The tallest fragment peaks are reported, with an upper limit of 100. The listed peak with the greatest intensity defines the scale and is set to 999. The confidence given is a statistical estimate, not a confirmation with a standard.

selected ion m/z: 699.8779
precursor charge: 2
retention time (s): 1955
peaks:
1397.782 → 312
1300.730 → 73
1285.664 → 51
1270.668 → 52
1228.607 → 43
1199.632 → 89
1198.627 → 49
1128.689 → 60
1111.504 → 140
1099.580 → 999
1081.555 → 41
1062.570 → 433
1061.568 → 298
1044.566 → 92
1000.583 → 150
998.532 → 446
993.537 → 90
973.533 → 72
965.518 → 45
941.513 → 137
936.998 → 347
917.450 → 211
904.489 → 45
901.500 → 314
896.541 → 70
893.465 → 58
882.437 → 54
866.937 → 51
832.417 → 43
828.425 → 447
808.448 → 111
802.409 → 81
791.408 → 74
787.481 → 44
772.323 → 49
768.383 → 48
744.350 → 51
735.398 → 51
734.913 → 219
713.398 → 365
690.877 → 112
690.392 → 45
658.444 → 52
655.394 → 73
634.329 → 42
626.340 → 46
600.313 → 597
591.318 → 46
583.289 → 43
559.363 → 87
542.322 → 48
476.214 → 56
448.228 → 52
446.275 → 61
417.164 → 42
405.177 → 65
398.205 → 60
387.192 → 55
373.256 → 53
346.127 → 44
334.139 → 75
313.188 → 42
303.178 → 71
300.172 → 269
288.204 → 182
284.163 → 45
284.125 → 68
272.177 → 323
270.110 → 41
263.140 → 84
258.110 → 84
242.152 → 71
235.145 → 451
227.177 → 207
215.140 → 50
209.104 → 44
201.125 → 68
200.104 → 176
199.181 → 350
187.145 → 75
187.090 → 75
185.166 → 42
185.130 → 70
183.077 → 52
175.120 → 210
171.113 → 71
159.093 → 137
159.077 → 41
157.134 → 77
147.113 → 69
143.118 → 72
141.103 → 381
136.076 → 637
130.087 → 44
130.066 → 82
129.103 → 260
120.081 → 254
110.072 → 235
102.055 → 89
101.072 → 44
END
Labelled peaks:
y1	175.120
y3	303.178
y6	600.313
y7	713.398
y8	828.425
y9	941.513
y10	998.532
y11	1099.580
y12	1285.664
b2	300.172
y6-NH3	583.289
y12-H2O(2+)	634.329
a2	272.177
parent-H2O(2+)	690.877
int(AEG)	258.110
int(TGLD)	387.192
imm(E)	102.055
imm(W)	159.093
Assignment: IWTGLDLPAEGAR [very high, 99%]
Modifications: none; Elemental formula: C63H99N17O19; Error: +7.8 ppm; Intensity explained: 32%; Bonds covered: 9 of 12; Organism: Nitratidesulfovibrio vulgaris; Order not shown by the fragments: P8-E10, G11-A12
Likely co-fragmented peptide: ILAGEFAPGDKVNEVLLASR [z=3] - b2 227.177, y4 446.275, y5 559.363, y9 1000.583, y12 1300.730, y13 1397.782

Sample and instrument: The study's record names Nitratidesulfovibrio vulgaris str. Hildenborough and Methanococcus maripaludis S2. Sample conditions: material: whole cells; medium: CCMA medium, anaerobic, 37 °C; time: stationary phase. The protein sample was treated with trypsin for digestion. The measurements used Orbitrap Exploris 480 as the mass spectrometer and HCD for fragmentation.